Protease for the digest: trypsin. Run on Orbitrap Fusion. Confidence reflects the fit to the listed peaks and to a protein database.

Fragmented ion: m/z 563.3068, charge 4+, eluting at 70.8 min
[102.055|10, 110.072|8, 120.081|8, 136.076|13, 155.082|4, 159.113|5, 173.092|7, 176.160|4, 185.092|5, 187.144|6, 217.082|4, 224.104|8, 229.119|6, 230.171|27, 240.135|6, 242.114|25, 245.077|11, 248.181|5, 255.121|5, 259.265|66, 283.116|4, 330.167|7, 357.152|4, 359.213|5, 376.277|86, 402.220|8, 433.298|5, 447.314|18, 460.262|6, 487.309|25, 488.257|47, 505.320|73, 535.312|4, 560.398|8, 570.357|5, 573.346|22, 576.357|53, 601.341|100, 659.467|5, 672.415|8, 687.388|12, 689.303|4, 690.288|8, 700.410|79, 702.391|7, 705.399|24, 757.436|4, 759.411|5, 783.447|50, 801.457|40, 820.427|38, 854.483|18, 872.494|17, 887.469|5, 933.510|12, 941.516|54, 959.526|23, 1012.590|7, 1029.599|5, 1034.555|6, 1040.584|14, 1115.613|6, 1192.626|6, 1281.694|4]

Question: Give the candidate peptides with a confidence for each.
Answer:
- (+229.16)-EELVTASVGTTLDEAEK(+229.16)	high, 99%

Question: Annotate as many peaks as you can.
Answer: immonium E 102.055; int TA-H2O 155.082; int TA 173.092; int DE-CO 217.082; int LD 229.119; whole tag 230.171; int DE 245.077; int TLD 330.167; b1 359.213; y1 376.277; a2 460.262; y2-H2O 487.309; b2 488.257; y2 505.320; a3 573.346; y3 576.357; b3 601.341; a4 672.415; y4-H2O 687.388; b4 700.410; y4 705.399; b5-H2O 783.447; b5 801.457; y5 820.427; b6-H2O 854.483; b6 872.494; y6 933.510; b7-H2O 941.516; b7 959.526; y7 1034.555; b8-H2O 1040.584; b9 1115.613; y9 1192.626

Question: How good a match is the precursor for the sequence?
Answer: theoretical_mz=563.3084; error=-2.8 ppm.

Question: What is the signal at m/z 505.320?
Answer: m/z 505.320, ion y2, the last 2 residues (EK), charge 1+.

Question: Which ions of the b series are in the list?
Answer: b1, b2, b3, b4, b5, b6, b7 and b9.